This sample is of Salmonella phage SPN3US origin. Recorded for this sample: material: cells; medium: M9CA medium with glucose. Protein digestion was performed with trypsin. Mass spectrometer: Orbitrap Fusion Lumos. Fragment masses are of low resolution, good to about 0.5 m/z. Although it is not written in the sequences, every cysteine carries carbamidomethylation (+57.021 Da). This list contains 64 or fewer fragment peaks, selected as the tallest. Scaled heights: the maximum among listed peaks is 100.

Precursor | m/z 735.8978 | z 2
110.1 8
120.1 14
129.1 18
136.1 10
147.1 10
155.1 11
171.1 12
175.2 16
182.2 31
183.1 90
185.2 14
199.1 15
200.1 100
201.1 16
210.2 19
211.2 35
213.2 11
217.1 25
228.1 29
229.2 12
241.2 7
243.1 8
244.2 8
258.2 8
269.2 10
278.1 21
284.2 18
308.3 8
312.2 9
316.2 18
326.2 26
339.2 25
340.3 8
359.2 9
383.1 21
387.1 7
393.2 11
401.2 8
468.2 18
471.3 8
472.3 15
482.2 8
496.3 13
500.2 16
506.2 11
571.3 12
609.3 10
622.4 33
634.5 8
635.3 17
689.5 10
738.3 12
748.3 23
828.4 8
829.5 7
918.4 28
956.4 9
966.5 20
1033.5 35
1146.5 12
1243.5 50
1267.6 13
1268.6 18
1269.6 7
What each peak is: 147.1 y1, 278.1 y2, 393.2 y3, 506.2 y4, 635.3 y5, 748.3 y6, 918.4 y8, 1033.5 y9, 1146.5 y10, 1243.5 y11, 622.4 y11(2+), 228.1 b2, 129.1 y1-H2O, 210.2 b2-H2O, 211.2 b2-NH3, 308.3 b3-NH3, 200.1 a2
Shortlist:
* QVPLDGILELDMK (confidence 0.98)
PTMs: none | Molecular formula: C65H111N15O21S | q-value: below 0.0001 | Protein: Uncharacterized protein (SPN3US_0127, G5DEM0) | Measured neutral mass: 1469.781 Da | Order taken from the database: Q1-V2, G6-I7